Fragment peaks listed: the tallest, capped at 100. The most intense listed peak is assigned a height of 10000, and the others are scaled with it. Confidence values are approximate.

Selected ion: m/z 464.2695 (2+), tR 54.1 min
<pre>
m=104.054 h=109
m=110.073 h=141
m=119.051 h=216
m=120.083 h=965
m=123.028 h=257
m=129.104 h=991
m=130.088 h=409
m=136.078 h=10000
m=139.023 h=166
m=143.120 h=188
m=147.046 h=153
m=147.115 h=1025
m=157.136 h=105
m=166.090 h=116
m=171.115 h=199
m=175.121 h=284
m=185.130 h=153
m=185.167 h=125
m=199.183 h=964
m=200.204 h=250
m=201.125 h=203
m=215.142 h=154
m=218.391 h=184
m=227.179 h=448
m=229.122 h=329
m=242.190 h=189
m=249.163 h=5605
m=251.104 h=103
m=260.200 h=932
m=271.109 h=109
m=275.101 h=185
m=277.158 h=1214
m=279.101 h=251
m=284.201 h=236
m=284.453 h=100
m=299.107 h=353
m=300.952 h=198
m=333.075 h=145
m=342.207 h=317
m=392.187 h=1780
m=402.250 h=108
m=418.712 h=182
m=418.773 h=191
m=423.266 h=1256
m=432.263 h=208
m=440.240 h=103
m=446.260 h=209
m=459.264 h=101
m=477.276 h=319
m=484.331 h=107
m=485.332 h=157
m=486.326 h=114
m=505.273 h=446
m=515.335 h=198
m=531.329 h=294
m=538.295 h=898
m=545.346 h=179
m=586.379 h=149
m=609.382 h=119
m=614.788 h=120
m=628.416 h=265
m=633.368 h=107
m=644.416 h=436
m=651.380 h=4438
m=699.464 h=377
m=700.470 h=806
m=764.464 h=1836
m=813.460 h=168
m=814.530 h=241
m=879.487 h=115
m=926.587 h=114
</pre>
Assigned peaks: y1 +K (147.12) | y2 +L (260.20) | y3 +Y (423.27) | y4 +D (538.30) | y5 +L (651.38) | y6 +L (764.46) | b2 +YL (277.16) | b4 +LD (505.27) | y1-H2O (129.10) | y1-NH3 (130.09) | y2-H2O (242.19) | y5-H2O (633.37) | a2 (249.16) | a4 (477.28) | int(LL-CO) (199.18) | int(LD-CO) (201.13) | int(LL) (227.18) | int(LD) (229.12) | int(DY-CO) (251.10) | int(DY) (279.10) | int(LLD) (342.21) | int(LDY) (392.19) | imm Y (136.08)
Best candidate: YLLDYLK (confidence 99%)
Mods: none | Chemical formula: C46H70N8O12 | Theoretical neutral mass: 926.5113 Da | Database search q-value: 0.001 | Source protein: DNA helicase RecQ (recQ, A0AAW9K2P4) | Residues: 219-225 | Precursor neutral mass: 926.524 Da | Order taken from the database: none

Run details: The sample: material: bacterial cells; medium: meat simulation medium; time: exponential growth phase. The protease here was trypsin. Run on Q Exactive HF-X, fragmented with HCD.